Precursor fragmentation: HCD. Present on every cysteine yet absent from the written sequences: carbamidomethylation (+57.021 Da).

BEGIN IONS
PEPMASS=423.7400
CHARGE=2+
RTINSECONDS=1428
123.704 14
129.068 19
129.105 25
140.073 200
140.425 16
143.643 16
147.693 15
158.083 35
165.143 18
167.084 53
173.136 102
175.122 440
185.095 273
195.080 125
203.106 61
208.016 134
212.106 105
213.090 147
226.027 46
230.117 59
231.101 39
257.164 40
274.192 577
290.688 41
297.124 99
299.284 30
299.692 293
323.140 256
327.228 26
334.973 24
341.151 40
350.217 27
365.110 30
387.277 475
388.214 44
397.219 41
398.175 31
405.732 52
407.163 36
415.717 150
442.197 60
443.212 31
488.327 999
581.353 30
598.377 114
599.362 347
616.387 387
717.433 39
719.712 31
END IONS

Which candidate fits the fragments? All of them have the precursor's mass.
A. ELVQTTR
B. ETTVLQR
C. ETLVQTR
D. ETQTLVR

Option D.

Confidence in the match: 0.99
Fragment matches:
175.122 y1+
274.192 y2+
387.277 y3+
488.327 y4+
616.387 y5+
717.433 y6+
231.101 b2+
257.164 y2-NH3+
598.377 y5-H2O+
599.362 y5-NH3+
299.692 y5-H2O++
350.217 y6-H2O++
213.090 b2-H2O+
341.151 b3-H2O+
442.197 b4-H2O+
203.106 a2+
212.106 internal-TQ-H2O
230.117 internal-TQ